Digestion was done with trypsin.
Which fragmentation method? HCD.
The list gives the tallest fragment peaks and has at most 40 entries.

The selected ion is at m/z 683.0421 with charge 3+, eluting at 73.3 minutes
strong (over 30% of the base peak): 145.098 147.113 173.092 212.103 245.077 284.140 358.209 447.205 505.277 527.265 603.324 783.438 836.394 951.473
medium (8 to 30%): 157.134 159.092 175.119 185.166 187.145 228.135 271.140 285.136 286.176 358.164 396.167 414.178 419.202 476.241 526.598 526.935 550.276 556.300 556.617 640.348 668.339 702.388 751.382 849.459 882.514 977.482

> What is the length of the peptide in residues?
Its length is 18 residues.

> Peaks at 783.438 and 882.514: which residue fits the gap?
The gap equals 99.076 and corresponds to valine (V), which has a residue mass of 99.068.

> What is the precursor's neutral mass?
The m/z less the proton mass (1.00728), all multiplied by 3, is 2046.104 Da.

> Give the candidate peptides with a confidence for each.
TALVNGVQVLTPWYFPNK
Confidence in the match: very high

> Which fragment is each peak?
145.098 (a2), 147.113 (y1), 159.092 (immonium W), 173.092 (b2), 212.103 (internal PN), 228.135 (internal VQ), 271.140 (internal VNG), 284.140 (internal PW), 286.176 (b3), 358.209 (y3), 419.202 (y6-NH3++), 447.205 (internal PWY), 476.241 (y7++), 505.277 (y4), 668.339 (y5), 783.438 (b8), 882.514 (b9), 951.473 (y7)

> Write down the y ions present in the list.
y1, y3, y4, y5 and y7.